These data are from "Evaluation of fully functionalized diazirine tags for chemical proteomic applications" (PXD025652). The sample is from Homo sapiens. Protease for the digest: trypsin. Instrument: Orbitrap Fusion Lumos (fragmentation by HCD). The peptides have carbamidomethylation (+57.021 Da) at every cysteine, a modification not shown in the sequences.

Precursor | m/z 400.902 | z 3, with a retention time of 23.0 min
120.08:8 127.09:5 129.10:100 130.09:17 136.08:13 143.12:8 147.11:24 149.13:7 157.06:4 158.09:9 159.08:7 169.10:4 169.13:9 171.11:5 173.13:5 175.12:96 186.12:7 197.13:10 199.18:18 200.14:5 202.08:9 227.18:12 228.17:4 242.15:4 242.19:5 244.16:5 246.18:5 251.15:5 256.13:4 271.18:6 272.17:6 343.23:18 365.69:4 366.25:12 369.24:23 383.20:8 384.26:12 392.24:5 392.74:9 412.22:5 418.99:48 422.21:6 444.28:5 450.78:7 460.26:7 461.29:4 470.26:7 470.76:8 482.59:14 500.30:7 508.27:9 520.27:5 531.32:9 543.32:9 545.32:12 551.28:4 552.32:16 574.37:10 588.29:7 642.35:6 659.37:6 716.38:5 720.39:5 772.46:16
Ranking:
#1 SNVKIQSTPVK	0.99
Modifications: none; Formula: C52H93N15O17; Monoisotopic mass: 1199.6874 Da; Share of listed intensity explained: 31%; Cleavages seen: 9 of 10; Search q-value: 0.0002; From protein: Ras-related protein Rab-1A (RAB1A, P62820); Protein positions: 188-198; Taxon: Homo sapiens; Order not shown by the fragments: S1-N2
Fragment annotation: 129.10 -> y1-H2O, 130.09 -> y1-NH3, 147.11 -> y1, 202.08 -> b2, 228.17 -> y2-H2O, 246.18 -> y2, 343.23 -> y3, 412.22 -> b4-NH3, 444.28 -> y4, 450.78 -> y8(2+), 531.32 -> y5, 642.35 -> y6-NH3, 659.37 -> y6, 772.46 -> y7